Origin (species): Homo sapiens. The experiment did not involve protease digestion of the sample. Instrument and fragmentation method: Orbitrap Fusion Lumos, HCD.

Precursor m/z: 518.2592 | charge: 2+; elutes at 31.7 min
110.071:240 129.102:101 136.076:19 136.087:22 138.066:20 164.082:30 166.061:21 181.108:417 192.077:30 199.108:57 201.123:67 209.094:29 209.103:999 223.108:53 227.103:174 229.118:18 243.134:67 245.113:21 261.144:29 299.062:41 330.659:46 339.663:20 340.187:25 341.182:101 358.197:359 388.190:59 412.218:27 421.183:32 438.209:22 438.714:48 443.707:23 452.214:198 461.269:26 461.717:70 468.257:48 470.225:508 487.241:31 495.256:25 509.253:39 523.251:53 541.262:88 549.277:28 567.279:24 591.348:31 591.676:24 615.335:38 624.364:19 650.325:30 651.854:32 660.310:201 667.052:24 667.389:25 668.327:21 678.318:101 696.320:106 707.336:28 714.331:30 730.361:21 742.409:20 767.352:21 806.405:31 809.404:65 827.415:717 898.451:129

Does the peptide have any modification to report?
The answer is no.

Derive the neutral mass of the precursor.
1034.504 Da [(m/z − 1.00728) × 2].

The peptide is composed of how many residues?
Residues: 9.

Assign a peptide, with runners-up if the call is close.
{"HAPDKEPEL": "99%"}

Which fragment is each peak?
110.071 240 immonium H
129.102 101 unassigned
136.076 19 unassigned
136.087 22 unassigned
138.066 20 unassigned
164.082 30 unassigned
166.061 21 unassigned
181.108 417 a2+
192.077 30 unassigned
199.108 57 internal EP-CO
201.123 67 unassigned
209.094 29 internal EP-H2O
209.103 999 b2+
223.108 53 unassigned
227.103 174 internal EP
229.118 18 unassigned
243.134 67 y2-H2O+
245.113 21 unassigned
261.144 29 y2+
299.062 41 unassigned
330.659 46 b6-H2O++
339.663 20 b6++
340.187 25 y3-H2O+
341.182 101 internal PDK
358.197 359 y3+
388.190 59 b7++
412.218 27 internal APDK
421.183 32 b4+
438.209 22 unassigned
438.714 48 unassigned
443.707 23 b8-H2O++
452.214 198 unassigned
461.269 26 unassigned
461.717 70 unassigned
468.257 48 unassigned
470.225 508 internal PDKE
487.241 31 y4+
495.256 25 unassigned
509.253 39 precursor-H2O++
523.251 53 unassigned
541.262 88 unassigned
549.277 28 b5+
567.279 24 internal PDKEP
591.348 31 unassigned
591.676 24 unassigned
615.335 38 y5+
624.364 19 unassigned
650.325 30 a6+
651.854 32 unassigned
660.310 201 b6-H2O+
667.052 24 unassigned
667.389 25 unassigned
668.327 21 unassigned
678.318 101 b6+
696.320 106 internal PDKEPE
707.336 28 unassigned
714.331 30 unassigned
730.361 21 y6+
742.409 20 unassigned
767.352 21 unassigned
806.405 31 unassigned
809.404 65 y7-H2O+
827.415 717 y7+
898.451 129 y8+